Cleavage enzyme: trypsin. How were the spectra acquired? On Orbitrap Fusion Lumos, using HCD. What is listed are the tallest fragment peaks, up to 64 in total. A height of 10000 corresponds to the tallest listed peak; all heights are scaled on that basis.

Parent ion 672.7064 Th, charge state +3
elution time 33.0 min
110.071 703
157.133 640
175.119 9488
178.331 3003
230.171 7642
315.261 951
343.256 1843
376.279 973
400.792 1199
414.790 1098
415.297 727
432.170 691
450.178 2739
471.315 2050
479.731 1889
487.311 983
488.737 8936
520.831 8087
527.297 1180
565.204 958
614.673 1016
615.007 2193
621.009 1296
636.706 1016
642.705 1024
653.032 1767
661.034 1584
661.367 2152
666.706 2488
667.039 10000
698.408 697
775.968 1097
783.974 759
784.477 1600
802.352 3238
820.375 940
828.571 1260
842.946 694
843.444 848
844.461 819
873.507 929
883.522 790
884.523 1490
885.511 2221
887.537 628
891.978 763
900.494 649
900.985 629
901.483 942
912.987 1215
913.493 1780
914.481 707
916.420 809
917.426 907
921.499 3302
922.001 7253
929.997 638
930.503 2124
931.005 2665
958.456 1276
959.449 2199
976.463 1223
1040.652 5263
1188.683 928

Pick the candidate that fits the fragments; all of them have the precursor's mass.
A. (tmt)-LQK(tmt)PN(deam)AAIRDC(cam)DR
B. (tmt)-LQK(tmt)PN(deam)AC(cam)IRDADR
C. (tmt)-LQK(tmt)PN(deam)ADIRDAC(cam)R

A ((tmt)-LQK(tmt)PN(deam)AAIRDC(cam)DR).

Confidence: 0.99
Fragment annotation: 175.119: y1, 450.178: y3, 565.204: y4, 976.463: y8, 488.737: y8^2, 343.256: b1, 471.315: b2, 828.571: b3, 414.790: b3^2, 1040.652: b5, 520.831: b5^2, 783.974: b10^2, 921.499: b12^2, 432.170: y3-H2O, 958.456: y8-H2O, 479.731: y8-H2O^2, 912.987: b12-NH3^2, 315.261: a1, 666.706: precursor-H2O^3, 667.039: precursor-NH3^3, 698.408: int(QK(tmt)PN(deam)), 230.171: tag ion, 913.493: b12-NH3^2 isotope, 922.001: b12^2 isotope